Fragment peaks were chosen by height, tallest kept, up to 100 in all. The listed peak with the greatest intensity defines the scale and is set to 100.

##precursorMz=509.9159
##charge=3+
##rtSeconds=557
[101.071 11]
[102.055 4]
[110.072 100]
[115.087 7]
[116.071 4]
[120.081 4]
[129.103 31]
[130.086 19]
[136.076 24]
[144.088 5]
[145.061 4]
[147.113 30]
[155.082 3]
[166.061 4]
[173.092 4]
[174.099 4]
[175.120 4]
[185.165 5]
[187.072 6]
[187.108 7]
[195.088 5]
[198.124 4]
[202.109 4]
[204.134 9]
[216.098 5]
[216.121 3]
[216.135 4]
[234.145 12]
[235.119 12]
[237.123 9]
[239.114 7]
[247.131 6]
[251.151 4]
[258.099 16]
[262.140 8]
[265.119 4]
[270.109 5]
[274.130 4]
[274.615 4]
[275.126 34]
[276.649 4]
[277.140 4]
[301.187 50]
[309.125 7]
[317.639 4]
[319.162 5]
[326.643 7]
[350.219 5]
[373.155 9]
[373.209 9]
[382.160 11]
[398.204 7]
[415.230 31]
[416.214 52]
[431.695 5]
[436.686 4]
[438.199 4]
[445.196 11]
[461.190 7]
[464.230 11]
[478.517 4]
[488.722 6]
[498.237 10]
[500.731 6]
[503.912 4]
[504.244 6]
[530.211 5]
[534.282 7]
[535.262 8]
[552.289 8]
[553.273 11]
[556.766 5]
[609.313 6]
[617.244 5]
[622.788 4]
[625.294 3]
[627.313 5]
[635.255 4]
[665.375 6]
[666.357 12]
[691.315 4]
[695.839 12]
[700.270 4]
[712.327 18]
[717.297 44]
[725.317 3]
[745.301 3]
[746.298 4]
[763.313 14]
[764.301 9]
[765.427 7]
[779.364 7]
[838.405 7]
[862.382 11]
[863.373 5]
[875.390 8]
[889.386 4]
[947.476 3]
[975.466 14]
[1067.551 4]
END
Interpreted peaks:
y1 147.113
y2 262.140
y3 319.162
y4 416.214
y5 553.273
y5^2+ 277.140
y6 666.357
y7 765.427
y10 1067.551
y10^2+ 534.282
y12^2+ 627.313
y13^2+ 695.839
y13^3+ 464.230
b2 275.126
b4 461.190
b5^2+ 274.615
b6 635.255
b7 763.313
b7^2+ 382.160
b8 862.382
b8^2+ 431.695
b9 975.466
b10^2+ 556.766
b13^2+ 691.315
y1-18 129.103
y1-17 130.086
y4-18 398.204
b5-18 530.211
b6-18 617.244
b6-18^2+ 309.125
b7-18 745.301
b7-18^2+ 373.155
b12-17^2+ 625.294
a2 247.131
a9 947.476
precursor-18^3+ 503.912
precursor-17^3+ 504.244
int(PG) 155.082
int(GE) 187.072
int(HG) 195.088
int(SQ) 216.098
int(HP) 235.119
int(LH) 251.151
int(PGN[Deamidated]) 270.109
int(VLH) 350.219
imm(Q) 101.071
imm(E) 102.055
imm(H) 110.072
Putative peptide: HHGESSQVLHPGN[Deamidated]K
ID confidence: confident
Precursor error: +2.1 ppm
Matched intensity: 55%
Cleavages seen: 12 of 13
Taxon: Homo sapiens
Precursor neutral mass: 1526.726 Da
Order not shown by the fragments: G3-E4

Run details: Source species: Homo sapiens. Recorded for this sample: material: blood plasma. The fragments were produced by HCD.